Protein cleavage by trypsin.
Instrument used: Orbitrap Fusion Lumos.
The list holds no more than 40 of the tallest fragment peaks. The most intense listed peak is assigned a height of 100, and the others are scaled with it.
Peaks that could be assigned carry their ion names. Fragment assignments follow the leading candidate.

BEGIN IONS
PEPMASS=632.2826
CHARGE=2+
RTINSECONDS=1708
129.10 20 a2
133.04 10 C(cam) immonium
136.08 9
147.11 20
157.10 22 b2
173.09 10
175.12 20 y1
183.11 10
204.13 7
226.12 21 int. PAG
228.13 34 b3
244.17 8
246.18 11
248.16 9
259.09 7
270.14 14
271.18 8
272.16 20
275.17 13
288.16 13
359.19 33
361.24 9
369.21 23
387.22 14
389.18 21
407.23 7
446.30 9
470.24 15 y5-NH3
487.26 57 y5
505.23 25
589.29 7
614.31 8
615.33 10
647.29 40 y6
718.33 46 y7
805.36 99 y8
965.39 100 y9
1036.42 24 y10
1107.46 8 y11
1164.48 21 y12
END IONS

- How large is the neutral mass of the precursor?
  M = (m/z − 1.00728) × 2 = 1262.551 Da.

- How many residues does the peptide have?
  It contains 13 residues.

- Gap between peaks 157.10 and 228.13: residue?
  Gap: 71.03 | Match: alanine (A) | Residue mass: 71.04

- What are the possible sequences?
  1) VGAAC(cam)SAC(cam)PAGSR (prob. 0.99)

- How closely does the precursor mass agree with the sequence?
  The deviation from the calculated m/z of 632.2821 is +0.8 ppm.